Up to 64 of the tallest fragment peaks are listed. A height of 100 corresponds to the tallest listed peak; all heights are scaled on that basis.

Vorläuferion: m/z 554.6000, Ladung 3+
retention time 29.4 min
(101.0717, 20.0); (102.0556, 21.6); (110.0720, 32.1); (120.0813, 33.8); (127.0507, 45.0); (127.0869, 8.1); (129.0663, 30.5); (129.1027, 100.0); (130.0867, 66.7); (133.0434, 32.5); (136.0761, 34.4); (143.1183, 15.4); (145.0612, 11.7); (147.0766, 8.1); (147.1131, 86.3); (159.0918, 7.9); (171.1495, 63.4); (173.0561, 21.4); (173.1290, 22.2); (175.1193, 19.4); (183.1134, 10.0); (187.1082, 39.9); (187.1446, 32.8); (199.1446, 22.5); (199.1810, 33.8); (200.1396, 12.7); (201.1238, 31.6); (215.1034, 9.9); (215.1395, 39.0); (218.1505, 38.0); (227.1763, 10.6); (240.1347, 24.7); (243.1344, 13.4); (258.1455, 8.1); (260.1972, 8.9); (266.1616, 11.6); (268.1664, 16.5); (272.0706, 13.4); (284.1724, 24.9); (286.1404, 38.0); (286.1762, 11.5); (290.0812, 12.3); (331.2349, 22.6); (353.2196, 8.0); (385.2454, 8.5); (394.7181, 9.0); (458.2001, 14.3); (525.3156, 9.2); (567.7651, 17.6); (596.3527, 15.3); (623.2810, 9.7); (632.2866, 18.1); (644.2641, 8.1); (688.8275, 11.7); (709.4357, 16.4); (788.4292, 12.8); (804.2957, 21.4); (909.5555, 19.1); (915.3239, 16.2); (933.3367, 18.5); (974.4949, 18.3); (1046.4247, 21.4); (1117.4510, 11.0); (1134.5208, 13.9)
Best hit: GDLLEC[Carbamidomethyl]ADDRADLAK
Conf.: 99%
Alternatives: -
PTMs: carbamidomethylation on C6; Formula: C67H112N20O27S; Monoisotopic mass: 1660.7726 Da; Error: +3.3 ppm; Matched intensity: 42%; Bonds covered: 9 of 14; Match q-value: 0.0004; Precursor neutral mass: 1660.778 Da; Residues whose order the peaks leave open: G1-D2, A7-D8, D9-D12
Assignments:
| m/z | ion |
|---|---|
| 129.1027 | y1-H2O |
| 147.1131 | y1 |
| 130.0867 | y1-NH3 |
| 286.1404 | b3 |
| 218.1505 | y2 |
| 133.0434 | C(cam) immonium |
| 201.1238 | y2-NH3 |
| 331.2349 | y3 |
| 102.0556 | E immonium |
| 173.0561 | b2 |
| 974.4949 | y9 |
| 632.2866 | y11++ |
| 567.7651 | y10++ |
| 458.2001 | int ADDR |
| 1134.5208 | y10 |
| 788.4292 | y7 |
| 200.1396 | y2-H2O |
| 145.0612 | a2 |
| 688.8275 | y12++ |
| 623.2810 | y11-H2O++ |
| 394.7181 | y7++ |
| 258.1455 | a3 |

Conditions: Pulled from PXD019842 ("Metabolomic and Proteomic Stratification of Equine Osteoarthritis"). In terms of species, the sample is from Equus caballus. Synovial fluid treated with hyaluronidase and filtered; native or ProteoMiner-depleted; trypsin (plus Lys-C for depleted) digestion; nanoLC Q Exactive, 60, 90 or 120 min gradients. Conditions of this sample: material: synovial fluid; extract: native (no depletion). The proteins had been digested by trypsin. Recorded on Q Exactive.